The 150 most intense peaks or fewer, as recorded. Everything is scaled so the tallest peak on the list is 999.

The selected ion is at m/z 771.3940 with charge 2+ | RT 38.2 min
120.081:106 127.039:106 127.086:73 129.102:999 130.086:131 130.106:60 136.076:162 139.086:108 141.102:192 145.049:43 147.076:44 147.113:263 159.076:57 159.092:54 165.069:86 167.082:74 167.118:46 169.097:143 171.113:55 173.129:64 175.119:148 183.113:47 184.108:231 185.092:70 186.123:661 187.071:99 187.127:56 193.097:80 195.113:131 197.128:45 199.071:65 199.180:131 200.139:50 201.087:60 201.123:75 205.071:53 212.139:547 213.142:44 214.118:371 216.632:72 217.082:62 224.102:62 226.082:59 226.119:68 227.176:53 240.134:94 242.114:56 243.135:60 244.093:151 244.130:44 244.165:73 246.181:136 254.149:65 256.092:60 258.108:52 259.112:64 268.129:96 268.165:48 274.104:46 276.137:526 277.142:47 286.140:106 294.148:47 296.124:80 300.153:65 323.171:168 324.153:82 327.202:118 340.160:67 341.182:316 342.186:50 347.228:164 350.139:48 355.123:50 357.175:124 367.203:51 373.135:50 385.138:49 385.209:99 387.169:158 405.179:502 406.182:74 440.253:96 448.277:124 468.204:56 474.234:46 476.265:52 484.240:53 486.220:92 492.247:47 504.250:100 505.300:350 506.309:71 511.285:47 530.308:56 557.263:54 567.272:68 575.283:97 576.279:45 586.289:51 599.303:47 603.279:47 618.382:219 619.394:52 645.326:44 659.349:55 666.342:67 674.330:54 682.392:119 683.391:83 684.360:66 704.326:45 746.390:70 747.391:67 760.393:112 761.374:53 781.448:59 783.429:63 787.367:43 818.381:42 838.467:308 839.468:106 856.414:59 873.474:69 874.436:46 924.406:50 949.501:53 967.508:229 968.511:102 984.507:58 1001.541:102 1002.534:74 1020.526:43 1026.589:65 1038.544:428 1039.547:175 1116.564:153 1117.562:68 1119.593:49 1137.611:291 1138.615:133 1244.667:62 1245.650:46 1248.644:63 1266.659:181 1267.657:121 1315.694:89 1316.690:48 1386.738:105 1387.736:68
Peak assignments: y(1) +K 147.113, y(2) +V 246.181, y(3) +T 347.228, y(4) +T 448.277, y(5) +G 505.300, y(6) +L 618.382, y(7) +Y 781.448, y(8) +G 838.467, y(9) +E 967.508, y(10) +A 1038.544, y(11) +V 1137.611, y(12) +E 1266.659, b(2) +M[Oxidation]K 276.137, b(3) +E 405.179, b(4) +V 504.250, b(5) +A 575.283, b(6) +E 704.326, b(8) +GY 924.406, y(1)-18 129.102, y(1)-17 130.086, y(9)-18 949.501, y(10)-18 1020.526, y(11)-18 1119.593, y(12)-18 1248.644, b(2)-64 212.139, b(2)-17 259.112, b(3)-64 341.182, b(3)-18 387.169, b(4)-64 440.253, b(5)-64 511.285, int. AEG 258.108, int. EVA 300.153, int. VAEG 357.175, imm Y 136.076, y(1)-18 isotope 130.106, b(2)-64 isotope 213.142, b(2) isotope 277.142, b(3)-64 isotope 342.186, b(3) isotope 406.182, y(8) isotope 839.468, y(9) isotope 968.511, y(10) isotope 1039.547, y(11) isotope 1138.615, y(12) isotope 1267.657
First choice: M[Oxidation]KEVAEGYLGTTVK
Conf.: high, 99%
Molecular formula: C67H112N16O23S
Calculated mass: 1540.7807 Da
Precursor mass error: -4.7 ppm
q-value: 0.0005
Order not fixed by the main ion series: M1-K2
Probably mixed in: NVILENEIAAKDQLTEQVQR/3 at m/z 771.08, with y(1) 175.119, b(2) 214.118, b(3) 327.202, y(5) 659.349, y(6) 760.393, y(7) 873.474, y(8) 1001.541, y(9) 1116.564, y(11) 1315.694, y(12) 1386.738

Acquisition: The protease here was trypsin. The fragmentation method was HCD, and the measurements were made on Q Exactive.